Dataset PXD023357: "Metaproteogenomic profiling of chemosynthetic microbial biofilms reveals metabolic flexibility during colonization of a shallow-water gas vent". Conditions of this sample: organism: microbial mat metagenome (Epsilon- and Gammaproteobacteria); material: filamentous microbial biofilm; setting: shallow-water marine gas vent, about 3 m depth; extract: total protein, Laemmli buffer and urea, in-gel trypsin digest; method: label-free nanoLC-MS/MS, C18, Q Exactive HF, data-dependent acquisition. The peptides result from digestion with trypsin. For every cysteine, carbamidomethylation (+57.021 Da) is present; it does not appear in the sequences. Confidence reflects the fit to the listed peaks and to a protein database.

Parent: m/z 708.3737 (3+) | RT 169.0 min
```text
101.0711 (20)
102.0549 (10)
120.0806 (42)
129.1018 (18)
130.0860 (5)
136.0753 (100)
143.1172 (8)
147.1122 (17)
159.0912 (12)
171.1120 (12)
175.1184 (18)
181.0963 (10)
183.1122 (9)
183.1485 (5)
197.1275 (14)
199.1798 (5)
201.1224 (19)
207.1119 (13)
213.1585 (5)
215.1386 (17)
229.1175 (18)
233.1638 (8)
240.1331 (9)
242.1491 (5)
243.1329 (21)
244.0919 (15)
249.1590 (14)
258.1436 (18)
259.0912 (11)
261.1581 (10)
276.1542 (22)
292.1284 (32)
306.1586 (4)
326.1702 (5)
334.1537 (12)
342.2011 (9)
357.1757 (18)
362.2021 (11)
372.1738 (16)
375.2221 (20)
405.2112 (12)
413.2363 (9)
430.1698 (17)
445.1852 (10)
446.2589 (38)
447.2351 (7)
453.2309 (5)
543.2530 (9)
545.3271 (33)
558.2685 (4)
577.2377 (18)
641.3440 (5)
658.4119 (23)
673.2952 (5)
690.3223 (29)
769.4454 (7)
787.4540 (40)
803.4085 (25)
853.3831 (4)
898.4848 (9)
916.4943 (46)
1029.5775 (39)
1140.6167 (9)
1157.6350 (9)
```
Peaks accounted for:
| m/z | ion |
|---|---|
| 147.11 | y1 |
| 276.15 | y2 |
| 375.22 | y3 |
| 446.26 | y4 |
| 545.33 | y5 |
| 658.41 | y6 |
| 787.45 | y7 |
| 916.49 | y8 |
| 1029.58 | y9 |
| 1157.64 | y10 |
| 229.12 | b2 |
| 357.18 | b3 |
| 543.25 | b4 |
| 690.32 | b5 |
| 803.41 | b6 |
| 129.10 | y1-18 |
| 130.09 | y1-17 |
| 258.14 | y2-18 |
| 769.45 | y7-18 |
| 898.48 | y8-18 |
| 1140.62 | y10-17 |
| 673.30 | b5-17 |
| 201.12 | a2 |
| 143.12 | int. VA-28 |
| 171.11 | int. VA |
| 213.16 | int. LV |
| 215.14 | int. LE-28 |
| 233.16 | int. FL-28 |
| 242.15 | int. QL |
| 243.13 | int. LE |
| 244.09 | int. DQ |
| 259.09 | int. EE |
| 261.16 | int. FL |
| 292.13 | int. YQ |
| 306.16 | int. WF-28 |
| 334.15 | int. WF |
| 342.20 | int. ELV |
| 372.17 | int. LEE |
| 405.21 | int. LYQ |
| 413.24 | int. ELVA |
| 430.17 | int. DQW |
| 447.24 | int. WFL |
| 577.24 | int. DQWF |
| 101.07 | immonium Q |
| 102.05 | immonium E |
| 120.08 | immonium F |
| 136.08 | immonium Y |
| 159.09 | immonium W |
Candidate peptides:
  IDQWFLYQLEELVAVEK, 99%
PTMs: none; Intensity explained: 87%; Cleavages seen: 15 of 16; Precursor neutral mass: 2122.099 Da; Stretches of unproven order: I1-D2